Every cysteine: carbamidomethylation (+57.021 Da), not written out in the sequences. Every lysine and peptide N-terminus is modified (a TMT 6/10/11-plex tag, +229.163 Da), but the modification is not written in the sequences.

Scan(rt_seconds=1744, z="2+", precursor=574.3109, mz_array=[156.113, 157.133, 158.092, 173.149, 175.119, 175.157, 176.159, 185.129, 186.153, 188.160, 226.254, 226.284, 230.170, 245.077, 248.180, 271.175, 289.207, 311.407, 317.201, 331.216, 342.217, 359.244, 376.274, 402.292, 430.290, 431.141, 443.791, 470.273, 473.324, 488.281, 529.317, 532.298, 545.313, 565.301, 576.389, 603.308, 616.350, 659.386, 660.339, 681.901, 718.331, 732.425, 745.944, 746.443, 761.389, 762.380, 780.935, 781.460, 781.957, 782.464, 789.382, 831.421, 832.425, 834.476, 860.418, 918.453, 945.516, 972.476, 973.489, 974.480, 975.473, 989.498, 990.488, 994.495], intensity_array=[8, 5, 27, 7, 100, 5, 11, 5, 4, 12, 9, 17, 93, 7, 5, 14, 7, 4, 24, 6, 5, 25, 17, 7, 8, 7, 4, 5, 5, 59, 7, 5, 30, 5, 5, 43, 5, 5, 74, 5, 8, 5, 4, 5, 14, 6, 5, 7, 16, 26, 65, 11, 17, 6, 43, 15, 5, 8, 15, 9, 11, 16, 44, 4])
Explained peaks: 175.12 y1 +R; 488.28 y4 +EAL; 603.31 y5 +D; 718.33 y6 +D; 831.42 y7 +I; 317.20 b1 +S; 545.31 b3 +ID; 660.34 b4 +D; 789.38 b5 +E; 860.42 b6 +A; 158.09 y1-NH3; 271.18 y2-NH3; 470.27 y4-H2O; 289.21 a1; 402.29 a2; 761.39 a5; 832.43 a6; 565.30 precursor-H2O 2+; 157.13 internal-AL-CO; 185.13 internal-AL; 245.08 internal-DE; 431.14 internal-DDEA; 230.17 tag ion
Top candidate: SIDDEALR (high, 99%)
PTMs: only the fixed ones | Elemental formula: C45[13C]4H83N12[15N]O18 | Theoretical neutral mass: 1146.6084 Da | Precursor mass error: -1.0 ppm | Share of listed intensity explained: 63% | Bond coverage: 7 of 7 | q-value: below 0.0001 | Source protein: Myotubularin-related protein 9 (MTMR9, Q96QG7) | Species: Homo sapiens | Stretches of unproven order: none

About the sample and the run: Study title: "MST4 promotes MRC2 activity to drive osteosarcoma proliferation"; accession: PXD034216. Source organism: Homo sapiens. Protein cleavage by trypsin. Acquired on Orbitrap Fusion with HCD.